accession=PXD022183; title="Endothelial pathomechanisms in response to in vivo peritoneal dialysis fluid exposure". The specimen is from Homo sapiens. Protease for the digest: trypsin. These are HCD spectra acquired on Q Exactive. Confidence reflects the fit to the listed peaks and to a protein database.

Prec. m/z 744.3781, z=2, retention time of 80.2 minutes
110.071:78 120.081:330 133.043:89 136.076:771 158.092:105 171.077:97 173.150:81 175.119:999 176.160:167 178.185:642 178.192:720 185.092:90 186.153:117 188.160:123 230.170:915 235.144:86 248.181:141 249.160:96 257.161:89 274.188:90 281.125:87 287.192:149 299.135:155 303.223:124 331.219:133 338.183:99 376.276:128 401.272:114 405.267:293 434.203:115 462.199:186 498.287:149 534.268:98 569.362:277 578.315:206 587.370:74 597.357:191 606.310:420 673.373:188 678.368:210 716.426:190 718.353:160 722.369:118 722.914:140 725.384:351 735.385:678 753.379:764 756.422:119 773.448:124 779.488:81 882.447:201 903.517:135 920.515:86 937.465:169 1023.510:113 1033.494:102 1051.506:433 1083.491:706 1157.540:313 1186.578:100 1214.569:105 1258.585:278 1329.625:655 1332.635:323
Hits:
1. [+229.1629]-TGW[+31.9898]FPSNYVR [0.90]
Modified residues: a TMT 6/10/11-plex tag on the N-terminus and dioxidation on W3 | Elemental formula: C66[13C]4H99N16[15N]O19 | Theoretical neutral mass: 1486.7408 Da | Mass error: +0.6 ppm | Matched intensity: 57% | Observed mass: 1486.742 Da | Order not shown by the fragments: G2-W3, P5-S6
Fragment ions: 175.119 y1 +R; 274.188 y2 +V; 735.385 y6; 882.447 y7 +F; 1157.540 y9 +GW[+31.9898]; 331.219 b1 +[+229.1629]-T; 606.310 b3 +GW[+31.9898]; 753.379 b4 +F; 937.465 b6 +PS; 1051.506 b7 +N; 1214.569 b8 +Y; 158.092 y1-17; 257.161 y2-17; 534.268 y4-17; 718.353 y6-17; 1083.491 y8-17; 1033.494 b7-18; 303.223 a1; 578.315 a3; 725.384 a4; 1023.510 a7; 1186.578 a8; 185.092 int(PS); 281.125 int(PSN-18); 299.135 int(PSN); 462.199 int(PSNY); 120.081 Imm-F; 136.076 Imm-Y; 230.170 tag ion